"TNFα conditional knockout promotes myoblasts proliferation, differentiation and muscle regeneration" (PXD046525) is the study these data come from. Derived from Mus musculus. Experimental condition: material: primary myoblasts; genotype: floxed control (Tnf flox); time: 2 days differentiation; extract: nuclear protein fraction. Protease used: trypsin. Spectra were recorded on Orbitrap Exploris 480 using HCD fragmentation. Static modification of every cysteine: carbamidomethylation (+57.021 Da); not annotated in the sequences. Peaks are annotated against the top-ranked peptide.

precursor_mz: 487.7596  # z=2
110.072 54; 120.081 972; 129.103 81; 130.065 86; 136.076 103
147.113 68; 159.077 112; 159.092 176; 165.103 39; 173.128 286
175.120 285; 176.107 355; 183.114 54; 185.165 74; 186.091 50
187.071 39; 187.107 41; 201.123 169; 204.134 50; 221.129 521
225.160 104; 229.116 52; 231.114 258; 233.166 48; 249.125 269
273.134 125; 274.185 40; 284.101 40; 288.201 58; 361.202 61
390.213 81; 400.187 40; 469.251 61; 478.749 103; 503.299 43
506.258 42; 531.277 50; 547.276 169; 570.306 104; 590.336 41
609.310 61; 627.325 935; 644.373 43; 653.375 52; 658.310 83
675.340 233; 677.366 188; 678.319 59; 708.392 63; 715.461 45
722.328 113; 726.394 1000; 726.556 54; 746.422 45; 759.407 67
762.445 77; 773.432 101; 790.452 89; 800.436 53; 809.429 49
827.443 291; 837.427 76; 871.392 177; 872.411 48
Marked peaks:
m/z 175.120: y1+
m/z 469.251: y3+
m/z 570.306: y4+
m/z 627.325: y5+
m/z 726.394: y6+
m/z 827.443: y7+
m/z 249.125: b2+
m/z 506.258: b5+
m/z 609.310: y5-H2O+
m/z 708.392: y6-H2O+
m/z 809.429: y7-H2O+
m/z 231.114: b2-H2O+
m/z 221.129: a2+
m/z 478.749: prec-H2O++
m/z 159.077: int GT
m/z 173.128: int TV-CO
m/z 183.114: int TV-H2O
m/z 201.123: int TV
m/z 120.081: immonium F
Peptide call: FTVGTFFR (confident, 99%)
Modified residues: none
Monoisotopic mass: 973.5022 Da
Mass error: +2.6 ppm
Share of listed intensity explained: 60%
Bond coverage: 6 of 7
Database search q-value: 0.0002
Measured neutral mass: 973.505 Da